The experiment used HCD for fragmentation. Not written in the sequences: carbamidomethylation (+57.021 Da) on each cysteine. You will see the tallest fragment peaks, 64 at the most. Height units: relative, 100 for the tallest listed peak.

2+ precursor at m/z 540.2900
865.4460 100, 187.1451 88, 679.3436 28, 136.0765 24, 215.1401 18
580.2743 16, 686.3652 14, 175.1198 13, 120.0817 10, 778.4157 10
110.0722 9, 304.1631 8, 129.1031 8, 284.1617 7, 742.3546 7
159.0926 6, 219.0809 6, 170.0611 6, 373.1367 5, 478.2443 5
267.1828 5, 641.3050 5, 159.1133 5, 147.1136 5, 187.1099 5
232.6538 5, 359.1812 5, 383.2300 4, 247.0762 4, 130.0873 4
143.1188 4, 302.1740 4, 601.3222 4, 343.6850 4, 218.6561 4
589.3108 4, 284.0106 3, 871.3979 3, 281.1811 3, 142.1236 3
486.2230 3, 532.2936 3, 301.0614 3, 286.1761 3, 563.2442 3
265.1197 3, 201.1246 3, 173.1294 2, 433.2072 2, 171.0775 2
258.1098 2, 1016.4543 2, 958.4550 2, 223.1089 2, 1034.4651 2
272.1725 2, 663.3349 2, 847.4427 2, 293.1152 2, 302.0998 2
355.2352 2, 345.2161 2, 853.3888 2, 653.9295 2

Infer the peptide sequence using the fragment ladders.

The 2+ precursor at m/z 540.2900 corresponds to a neutral mass of 1078.565 Da.

y ladder, starting at 19.018 for water plus a proton, read from the C-terminus:
y1 175.1198: +156.1020 = R
y2 304.1631: +129.0433 = E
y3 433.2072: +129.0441 = E
y4 580.2743: +147.0671 = F
y5 679.3436: +99.0693 = V
y6 778.4157: +99.0721 = V
y7 865.4460: +87.0303 = S
From the final y ion to the whole peptide (MH+): 214.13 = a gap that may be L/I + T (this step gives no order)

The b series goes from the N-terminus, and its starting value is a proton (1.007):
b2 215.1401: +214.1328 = a gap that may be L/I + T (this step gives no order)
b3 302.1740: +87.0339 = S

What the steps support is [214.1328 Da]SVVFEER; they leave the rest open.

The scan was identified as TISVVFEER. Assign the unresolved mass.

The gap of 214.1328 is TI, calculated 214.132.
Total: 1078.566 Da calculated, 1078.565 Da from the precursor.

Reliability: fairly confident
Interpreted peaks: 120.0817 is F immonium; 159.1133 is SV-CO internal; 173.1294 is IS-CO internal; 175.1198 is y1; 187.1099 is SV internal; 187.1451 is a2; 201.1246 is IS internal; 215.1401 is b2; 284.1617 is b3-H2O; 286.1761 is SVV internal; 302.1740 is b3; 304.1631 is y2; 383.2300 is b4-H2O; 433.2072 is y3; 563.2442 is y4-NH3; 580.2743 is y4; 679.3436 is y5; 778.4157 is y6; 847.4427 is y7-H2O; 865.4460 is y7